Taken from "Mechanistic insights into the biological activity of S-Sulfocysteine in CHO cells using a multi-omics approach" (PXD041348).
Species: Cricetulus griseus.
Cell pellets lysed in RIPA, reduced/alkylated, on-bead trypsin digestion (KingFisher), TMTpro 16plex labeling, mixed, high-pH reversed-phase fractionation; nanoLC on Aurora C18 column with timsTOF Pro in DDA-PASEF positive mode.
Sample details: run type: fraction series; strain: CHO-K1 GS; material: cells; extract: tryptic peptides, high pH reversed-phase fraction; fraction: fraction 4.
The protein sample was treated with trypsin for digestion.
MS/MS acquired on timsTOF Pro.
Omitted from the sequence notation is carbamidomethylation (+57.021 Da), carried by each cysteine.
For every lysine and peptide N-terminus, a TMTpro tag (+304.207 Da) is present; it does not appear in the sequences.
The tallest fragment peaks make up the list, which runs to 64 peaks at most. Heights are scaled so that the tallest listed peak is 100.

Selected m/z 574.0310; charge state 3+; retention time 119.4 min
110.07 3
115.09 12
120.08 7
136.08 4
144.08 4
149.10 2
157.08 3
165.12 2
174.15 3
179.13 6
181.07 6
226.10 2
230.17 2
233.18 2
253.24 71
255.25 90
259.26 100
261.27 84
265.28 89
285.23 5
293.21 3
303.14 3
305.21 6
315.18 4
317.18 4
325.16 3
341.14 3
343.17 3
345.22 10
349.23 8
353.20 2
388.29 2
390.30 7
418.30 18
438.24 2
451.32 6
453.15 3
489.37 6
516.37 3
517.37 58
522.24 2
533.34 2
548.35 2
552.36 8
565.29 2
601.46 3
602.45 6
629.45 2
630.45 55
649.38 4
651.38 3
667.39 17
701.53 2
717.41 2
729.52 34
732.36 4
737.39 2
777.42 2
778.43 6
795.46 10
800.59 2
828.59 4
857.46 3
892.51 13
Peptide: IVIVVPQDTK [99%]
PTMs: only the fixed ones; Chemical formula: C67[13C]14H140N14[15N]4O21; Monoisotopic mass: 1719.0792 Da; Matched intensity: 31%; Bonds covered: 9 of 9; Source protein: Elongator complex protein 1 (Elp1, G3H9F5); Organism: Cricetulus griseus; Neutral mass: 1719.071 Da; Order taken from the database: none
Ion assignments: cleaved tag 305.21; int PQD 341.14; a(1)+ 390.30; b(1)+ 418.30; y(5)-NH3++ 438.24; y(1)+ 451.32; a(2)+ 489.37; b(2)+ 517.37; y(2)+ 552.36; a(3)+ 602.45; b(3)+ 630.45; y(3)-H2O+ 649.38; y(3)+ 667.39; a(4)+ 701.53; b(4)+ 729.52; y(4)-NH3+ 778.43; y(4)+ 795.46; b(5)+ 828.59; y(5)+ 892.51